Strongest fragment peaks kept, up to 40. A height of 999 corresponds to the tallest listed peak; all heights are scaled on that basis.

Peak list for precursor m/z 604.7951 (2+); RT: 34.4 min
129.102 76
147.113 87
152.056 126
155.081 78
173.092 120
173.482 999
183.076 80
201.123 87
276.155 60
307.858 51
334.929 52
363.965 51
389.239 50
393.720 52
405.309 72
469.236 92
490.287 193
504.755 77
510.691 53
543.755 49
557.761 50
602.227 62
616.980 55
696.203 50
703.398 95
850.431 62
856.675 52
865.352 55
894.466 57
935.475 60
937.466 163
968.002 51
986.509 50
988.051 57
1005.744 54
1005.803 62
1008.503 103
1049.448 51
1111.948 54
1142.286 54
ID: EAASM[Oxidation]NVTLEK, probability 0.99
Modified residues: oxidation on M5
Elemental formula: C49H85N13O20S
Calculated mass: 1207.5755 Da
Mass error: +0.2 ppm
Cleavages seen: 8 of 10
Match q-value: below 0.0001
Protein: BAR domain-containing protein (CHLRE_09g392500v5, A8IZS7)
Location: 154-164
Taxon: Chlamydomonas reinhardtii
Order not fixed by the main ion series: E1-A2, N6-V7
Assignments: y(1) (147.11), y(2) (276.16), y(3) (389.24), y(4) (490.29), y(6) (703.40), y(7) (850.43), y(8) (937.47), y(8)++ (469.24), y(9) (1008.50), y(9)++ (504.76), y(1)-H2O (129.10), b(2)-H2O (183.08), b(6)-H2O (602.23), a(2) (173.09)

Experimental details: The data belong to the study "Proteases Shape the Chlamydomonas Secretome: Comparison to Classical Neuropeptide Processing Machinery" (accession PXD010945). Source organism: Chlamydomonas reinhardtii. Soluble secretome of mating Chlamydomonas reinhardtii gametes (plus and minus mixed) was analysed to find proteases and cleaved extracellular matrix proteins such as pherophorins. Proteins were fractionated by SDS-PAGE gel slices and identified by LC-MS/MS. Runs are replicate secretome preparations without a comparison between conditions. Conditions of this sample: material: soluble secretome of mating gametes; extract: SDS-PAGE gel slice, tryptic digest. Proteins were subjected to digestion with trypsin. Data were collected with HCD fragmentation on Orbitrap Fusion.